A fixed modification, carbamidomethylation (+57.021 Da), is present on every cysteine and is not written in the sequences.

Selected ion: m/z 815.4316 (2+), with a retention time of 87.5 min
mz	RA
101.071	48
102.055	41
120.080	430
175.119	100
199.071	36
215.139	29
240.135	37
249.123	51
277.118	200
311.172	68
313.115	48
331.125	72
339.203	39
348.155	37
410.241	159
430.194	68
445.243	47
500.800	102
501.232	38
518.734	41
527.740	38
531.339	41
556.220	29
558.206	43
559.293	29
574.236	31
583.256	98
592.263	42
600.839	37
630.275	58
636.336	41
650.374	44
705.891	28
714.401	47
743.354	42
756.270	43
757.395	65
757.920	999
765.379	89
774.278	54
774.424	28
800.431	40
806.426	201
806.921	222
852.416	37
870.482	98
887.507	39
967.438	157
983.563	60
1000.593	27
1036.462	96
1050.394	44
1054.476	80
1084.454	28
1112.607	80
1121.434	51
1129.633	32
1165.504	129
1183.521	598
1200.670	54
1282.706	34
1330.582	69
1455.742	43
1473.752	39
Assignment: DSQVAEILNEISRR
Probability correct: 0.99
Mods: none; Theoretical neutral mass: 1628.8482 Da; Precursor mass error: +0.3 ppm; Cleavages seen: 10 of 13
Annotated peaks: y13^2 = 757.920 | precursor-17^2 = 806.921 | precursor-18^2 = 806.426 | y8^2 = 500.800 | y1 = 175.119 | y7-17 = 870.482 | y9-17 = 1112.607 | b3 = 331.125 | b4 = 430.194 | y6-17 = 757.395 | y8-17 = 983.563 | b6 = 630.275 | y10 = 1200.670 | b3-18 = 313.115 | Q immonium = 101.071 | y12^2 = 714.401 | y11^2 = 650.374 | b13 = 1455.742 | b7 = 743.354 | y4 = 531.339 | E immonium = 102.055 | y7 = 887.507 | b5 = 501.232 | y10^2 = 600.839 | y11-17 = 1282.706 | y9 = 1129.633 | y12-17^2 = 705.891 | y6 = 774.424 | y8 = 1000.593

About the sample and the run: Biological source: Lathyrus oleraceus. Enzyme: trypsin. MS instrument: Orbitrap Eclipse.